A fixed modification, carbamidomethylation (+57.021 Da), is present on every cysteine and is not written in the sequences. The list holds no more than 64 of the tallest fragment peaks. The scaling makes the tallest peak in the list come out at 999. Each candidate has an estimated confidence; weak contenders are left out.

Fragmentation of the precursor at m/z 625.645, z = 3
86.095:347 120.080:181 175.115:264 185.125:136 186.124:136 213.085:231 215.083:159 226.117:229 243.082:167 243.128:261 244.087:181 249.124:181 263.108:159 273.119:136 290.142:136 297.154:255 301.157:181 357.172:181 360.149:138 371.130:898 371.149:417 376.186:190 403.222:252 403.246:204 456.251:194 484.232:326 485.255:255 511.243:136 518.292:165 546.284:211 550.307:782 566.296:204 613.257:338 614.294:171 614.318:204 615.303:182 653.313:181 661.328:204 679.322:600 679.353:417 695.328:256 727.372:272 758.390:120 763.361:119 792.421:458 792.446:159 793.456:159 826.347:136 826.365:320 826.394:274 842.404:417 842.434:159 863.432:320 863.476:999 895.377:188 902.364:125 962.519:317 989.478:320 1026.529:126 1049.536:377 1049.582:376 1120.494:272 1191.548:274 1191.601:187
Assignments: y2 +DR at 290.142 | y4 +FL at 550.307 | y5 +E at 679.353 | y6 +L at 792.421 | y7 +A at 863.476 | y8 +V at 962.519 | y9 +S at 1049.582 | b2 +(-17.03)-QM at 243.082 | b3 +Q at 371.149 | b4 +L at 484.232 | b5 +E at 613.257 | b7 +NV at 826.365 | y2-NH3 at 273.119 | y5-H2O at 661.328 | y10-NH3++ at 566.296 | a2 at 215.083 | LENV internal at 456.251 | immonium L/I at 86.095 | immonium F at 120.080
Proposed peptide: (-17.03)-QMQLENVSVALEFLDR
How sure: confident
Modifications: cyclisation to pyroglutamate on the N-terminus | Molecular formula: C82H131N21O27S | Theoretical neutral mass: 1873.9244 Da | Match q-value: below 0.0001 | Neutral mass: 1873.913 Da | Residues whose order the peaks leave open: Q1-M2, N6-V7, F13-L14, D15-R16

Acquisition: The sample derives from Homo sapiens. Tryptic peptides from 4 µg cell lysate, injected onto 2 m monolithic silica C18 capillary column (100 µm i.d.), 8 h gradient at 500 nL/min, TripleTOF 5600. The sample: material: induced pluripotent stem cells; strain: 32R1-P32. The protease here was trypsin. Spectra from TripleTOF 5600.